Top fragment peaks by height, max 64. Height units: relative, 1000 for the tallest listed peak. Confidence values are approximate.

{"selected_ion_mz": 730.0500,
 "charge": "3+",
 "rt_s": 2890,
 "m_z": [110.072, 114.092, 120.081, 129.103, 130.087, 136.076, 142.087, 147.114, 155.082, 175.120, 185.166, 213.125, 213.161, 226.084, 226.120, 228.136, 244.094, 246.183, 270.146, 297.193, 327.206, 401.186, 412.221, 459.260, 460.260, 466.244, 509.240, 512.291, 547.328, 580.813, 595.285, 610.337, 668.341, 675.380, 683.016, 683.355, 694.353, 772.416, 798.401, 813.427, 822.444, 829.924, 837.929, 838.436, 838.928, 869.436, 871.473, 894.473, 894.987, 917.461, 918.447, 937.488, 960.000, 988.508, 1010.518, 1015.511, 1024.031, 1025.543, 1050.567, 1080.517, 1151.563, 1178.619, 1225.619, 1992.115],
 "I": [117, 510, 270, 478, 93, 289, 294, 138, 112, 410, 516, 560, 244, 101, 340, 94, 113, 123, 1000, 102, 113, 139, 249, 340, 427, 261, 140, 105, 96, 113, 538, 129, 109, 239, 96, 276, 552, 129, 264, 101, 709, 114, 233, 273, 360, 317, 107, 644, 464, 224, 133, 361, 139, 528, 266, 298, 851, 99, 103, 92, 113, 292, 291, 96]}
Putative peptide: [+42.0106]-VAGMLQRPDQLDKVEQYR, secure, 99%
PTMs: acetylation on the N-terminus
Calculated mass: 2187.1106 Da
Precursor error: +8.0 ppm
Intensity explained: 56%
Backbone bonds with an ion: 13 of 17
Species: Homo sapiens
Precursor neutral mass: 2187.128 Da
Assignments: 270.146 b3; 1024.031 y17++; 822.444 y6; 894.473 y14++; 213.125 b2; 694.353 y5; 595.285 y4; 988.508 y16++; 114.092 a1; 175.120 y1; 937.488 y7; 1015.511 y17-NH3++; 142.087 b1; 1178.619 y9; 136.076 immonium Y; 838.436 y13++ M+1; 1010.518 b9; 466.244 y3; 837.929 y13++; 917.461 b16-NH3++; 960.000 y15++; 401.186 b4; 580.813 y9-H2O++; 244.094 internal DQ; 1050.567 y8; 683.016 y17+++

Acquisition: Sampled organism(s): Homo sapiens. Enzymatic digestion was performed using trypsin. The data were collected using HCD fragmentation.